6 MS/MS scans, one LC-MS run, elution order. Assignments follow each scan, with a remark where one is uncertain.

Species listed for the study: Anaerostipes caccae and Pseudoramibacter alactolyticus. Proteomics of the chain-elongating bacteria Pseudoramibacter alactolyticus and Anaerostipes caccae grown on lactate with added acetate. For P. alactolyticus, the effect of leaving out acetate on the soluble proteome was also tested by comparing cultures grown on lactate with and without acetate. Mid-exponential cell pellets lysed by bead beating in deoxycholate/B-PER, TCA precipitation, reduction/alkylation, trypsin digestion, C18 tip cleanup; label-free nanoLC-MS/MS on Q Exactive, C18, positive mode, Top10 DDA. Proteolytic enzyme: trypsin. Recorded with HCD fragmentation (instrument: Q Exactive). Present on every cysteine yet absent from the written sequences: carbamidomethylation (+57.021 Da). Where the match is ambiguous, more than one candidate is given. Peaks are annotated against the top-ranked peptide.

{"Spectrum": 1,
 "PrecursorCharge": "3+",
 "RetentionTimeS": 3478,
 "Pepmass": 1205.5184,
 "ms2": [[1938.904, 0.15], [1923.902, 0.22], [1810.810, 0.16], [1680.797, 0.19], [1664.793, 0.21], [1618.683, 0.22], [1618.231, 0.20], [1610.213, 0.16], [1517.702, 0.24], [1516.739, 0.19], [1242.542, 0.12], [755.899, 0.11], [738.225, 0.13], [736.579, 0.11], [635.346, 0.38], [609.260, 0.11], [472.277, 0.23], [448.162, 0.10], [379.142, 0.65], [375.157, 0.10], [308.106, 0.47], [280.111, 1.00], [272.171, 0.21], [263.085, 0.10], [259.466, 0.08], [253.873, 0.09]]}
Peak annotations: 472.277 = y4 | 635.346 = y5 | 1516.739 = y13 | 1938.904 = y16 | 308.106 = b2 | 379.142 = b3 | 448.162 = b4-H2O | 280.111 = a2
Peptide call: CFASDTAMECTTEAVQM[+15.9949]FGGYGYIRDYPVEK as its M+2 isotope
Confidence in the match: 40%
Competing matches: CFASDTAM[+15.9949]ECTTEAVQMFGGYGYIRDYPVEK as its M+2 isotope - 15%
The site of the modification is ambiguous.

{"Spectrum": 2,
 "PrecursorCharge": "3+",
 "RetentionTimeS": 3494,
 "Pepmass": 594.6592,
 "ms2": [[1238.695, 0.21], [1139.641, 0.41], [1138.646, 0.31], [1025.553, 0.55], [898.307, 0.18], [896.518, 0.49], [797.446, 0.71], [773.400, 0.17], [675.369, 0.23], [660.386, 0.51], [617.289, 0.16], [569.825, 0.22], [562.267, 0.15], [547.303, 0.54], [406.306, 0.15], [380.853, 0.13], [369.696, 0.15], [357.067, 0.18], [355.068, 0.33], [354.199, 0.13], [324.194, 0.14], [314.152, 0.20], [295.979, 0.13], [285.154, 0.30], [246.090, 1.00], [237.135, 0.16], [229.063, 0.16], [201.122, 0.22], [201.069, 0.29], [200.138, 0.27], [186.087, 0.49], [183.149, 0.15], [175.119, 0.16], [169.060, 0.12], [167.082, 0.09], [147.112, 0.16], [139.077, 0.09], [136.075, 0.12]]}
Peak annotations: 175.119 = y1 | 547.303 = y5 | 660.386 = y6 | 797.446 = y7 | 896.518 = y8 | 1025.553 = y9 | 1138.646 = y10 | 569.825 = y10++ | 246.090 = b2 | 229.063 = b2-NH3 | 186.087 = int GQ | 237.135 = int VH | 285.154 = int NIG | 1139.641 = y10 iso1
Peptide call: MNIGQVLEVHLGMALR as its M+1 isotope
Confidence in the match: 99%
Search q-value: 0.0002
Residues whose order the peaks leave open: M1-N2, I3-V6, G12-L15

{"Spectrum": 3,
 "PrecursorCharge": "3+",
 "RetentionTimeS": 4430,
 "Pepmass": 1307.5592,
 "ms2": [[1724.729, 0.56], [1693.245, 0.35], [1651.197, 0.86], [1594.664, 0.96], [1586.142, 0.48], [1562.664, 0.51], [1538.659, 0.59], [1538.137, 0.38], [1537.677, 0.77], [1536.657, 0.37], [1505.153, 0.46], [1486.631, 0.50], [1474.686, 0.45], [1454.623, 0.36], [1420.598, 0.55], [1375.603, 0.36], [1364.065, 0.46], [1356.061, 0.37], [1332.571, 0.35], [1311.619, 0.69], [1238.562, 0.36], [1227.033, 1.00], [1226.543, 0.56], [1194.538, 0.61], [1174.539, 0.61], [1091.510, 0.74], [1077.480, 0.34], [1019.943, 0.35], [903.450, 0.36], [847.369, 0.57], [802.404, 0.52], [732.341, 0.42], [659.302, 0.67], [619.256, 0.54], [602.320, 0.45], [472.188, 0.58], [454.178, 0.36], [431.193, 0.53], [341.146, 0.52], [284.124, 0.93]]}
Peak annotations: 602.320 = y5 | 802.404 = y7 | 903.450 = y8 | 1091.510 = y10 | 1238.562 = y11 | 1375.603 = y12 | 1538.659 = y13 | 1019.943 = y17++ | 1227.033 = y21++ | 1486.631 = y25++ | 1594.664 = y27++ | 1651.197 = y28++ | 1724.729 = y29++ | 472.188 = b5 | 619.256 = b6 | 732.341 = b7 | 847.369 = b8 | 1311.619 = y12-CH4SO | 1474.686 = y13-CH4SO | 1356.061 = y23-NH3++ | 1454.623 = y25-CH4SO++ | 1562.664 = y27-CH4SO++ | 454.178 = b5-H2O | 1174.539 = b11-H2O | 1332.571 = b23-H2O++ | 1586.142 = b28-H2O++ | 284.124 = int PGE | 341.146 = int GPGE | 431.193 = int PGEF | 659.302 = int PGEFLD
Peptide call: MGPGEFLDTMICDGLEDTFN[+0.9840]HYHM[+15.9949]GMTAENIAER as its M+1 isotope
Confidence in the match: 50%
Competing matches: MGPGEFLDTMICDGLEDTFNHYHM[+15.9949]GMTAENIAER as its M+2 isotope - 35%
A deamidated peptide is hard to tell from a heavier isotope of the unmodified one.

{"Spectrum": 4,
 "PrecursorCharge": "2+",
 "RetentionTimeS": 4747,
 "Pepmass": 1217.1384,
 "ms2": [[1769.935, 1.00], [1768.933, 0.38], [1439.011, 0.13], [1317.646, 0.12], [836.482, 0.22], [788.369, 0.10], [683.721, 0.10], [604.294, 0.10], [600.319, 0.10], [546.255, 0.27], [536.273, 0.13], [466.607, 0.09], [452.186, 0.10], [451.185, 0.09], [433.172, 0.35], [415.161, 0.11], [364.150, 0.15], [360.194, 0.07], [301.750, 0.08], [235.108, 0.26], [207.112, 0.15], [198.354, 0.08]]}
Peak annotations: 836.482 = y7 | 1768.933 = y15 | 235.108 = b2 | 364.150 = b3 | 451.185 = b4 | 433.172 = b4-H2O | 546.255 = b5-H2O | 207.112 = a2 | 604.294 = int PEYTI | 1769.935 = y15 iso1
Peptide call: SFESIVPEYTIDTILSNYIVK as its M+2 isotope
Confidence in the match: 90%
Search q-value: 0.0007
Residues whose order the peaks leave open: S1-F2, I5-V6, P7-I14, L15-K21

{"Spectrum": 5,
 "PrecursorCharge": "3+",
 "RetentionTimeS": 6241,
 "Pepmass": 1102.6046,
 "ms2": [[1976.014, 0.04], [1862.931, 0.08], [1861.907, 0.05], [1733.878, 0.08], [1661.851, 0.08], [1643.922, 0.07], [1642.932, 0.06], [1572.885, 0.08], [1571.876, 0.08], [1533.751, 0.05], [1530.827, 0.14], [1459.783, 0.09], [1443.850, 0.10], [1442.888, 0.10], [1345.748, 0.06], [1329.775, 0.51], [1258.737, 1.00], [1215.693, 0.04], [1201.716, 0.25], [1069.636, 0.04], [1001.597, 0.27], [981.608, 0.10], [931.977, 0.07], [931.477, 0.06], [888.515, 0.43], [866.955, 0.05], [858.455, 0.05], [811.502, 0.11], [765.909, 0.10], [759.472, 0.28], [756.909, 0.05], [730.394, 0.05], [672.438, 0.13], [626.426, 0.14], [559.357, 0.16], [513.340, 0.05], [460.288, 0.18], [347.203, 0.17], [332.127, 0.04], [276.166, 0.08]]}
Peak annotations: 276.166 = y2 | 347.203 = y3 | 460.288 = y4 | 559.357 = y5 | 672.438 = y6 | 759.472 = y7 | 888.515 = y8 | 1001.597 = y9 | 1201.716 = y11 | 1258.737 = y12 | 1329.775 = y13 | 1571.876 = y15 | 1642.932 = y16 | 513.340 = b5 | 626.426 = b6 | 811.502 = b8 | 981.608 = b10 | 1215.693 = b12 | 1459.783 = b14 | 730.394 = b14++ | 1530.827 = b15 | 765.909 = b15++ | 1661.851 = b16 | 866.955 = b17++ | 1861.907 = b18 | 931.477 = b18++ | 756.909 = b15-H2O++ | 332.127 = int MAE | 931.977 = b18++ iso1 | 1572.885 = y15 iso1 | 1643.922 = y16 iso1
Peptide call: KIGTLLGQGLSFEDAMAELAGVTLESIVIATR as its M+2 isotope
Confidence in the match: 99%
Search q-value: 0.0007
Residues whose order the peaks leave open: K1-L5, G7-Q8, G9-L10, S11-F12, E13-D14, V22-T23, T31-R32

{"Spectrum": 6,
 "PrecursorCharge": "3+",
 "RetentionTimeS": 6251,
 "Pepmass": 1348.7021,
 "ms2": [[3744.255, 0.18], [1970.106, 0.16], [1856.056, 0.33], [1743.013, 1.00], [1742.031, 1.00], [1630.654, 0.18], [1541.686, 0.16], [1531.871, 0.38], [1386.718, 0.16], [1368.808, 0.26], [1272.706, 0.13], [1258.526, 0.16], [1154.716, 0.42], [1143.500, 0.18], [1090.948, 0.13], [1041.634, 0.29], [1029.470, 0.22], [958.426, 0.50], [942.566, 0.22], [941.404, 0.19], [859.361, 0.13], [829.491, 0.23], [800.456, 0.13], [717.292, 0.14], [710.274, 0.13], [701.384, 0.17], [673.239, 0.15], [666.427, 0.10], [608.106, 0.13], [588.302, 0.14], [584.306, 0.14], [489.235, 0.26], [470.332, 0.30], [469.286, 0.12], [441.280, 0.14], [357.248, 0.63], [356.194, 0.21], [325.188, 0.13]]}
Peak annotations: 357.248 = y3 | 470.332 = y4 | 829.491 = y7 | 942.566 = y8 | 1041.634 = y9 | 1154.716 = y10 | 1368.808 = y12 | 1531.871 = y13 | 1742.031 = y15 | 1856.056 = y16 | 356.194 = b3 | 469.286 = b4 | 584.306 = b5 | 859.361 = b7 | 958.426 = b8 | 1029.470 = b9 | 1143.500 = b10 | 1258.526 = b11 | 1630.654 = b15 | 941.404 = b8-NH3 | 441.280 = a4 | 325.188 = int LNP | 489.235 = int PIYD | 588.302 = int PIYDV | 701.384 = int PIYDVI
Peptide call: IQNIDCDVANDGEEGLLFALNPIYDVIVLDIMLPLK as its M+1 isotope
Confidence in the match: 98%
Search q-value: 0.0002
Residues whose order the peaks leave open: I1-N3, C6-D7, G12-G15, L16-L20, P22-I23, D25-V26, D30-M32, P34-K36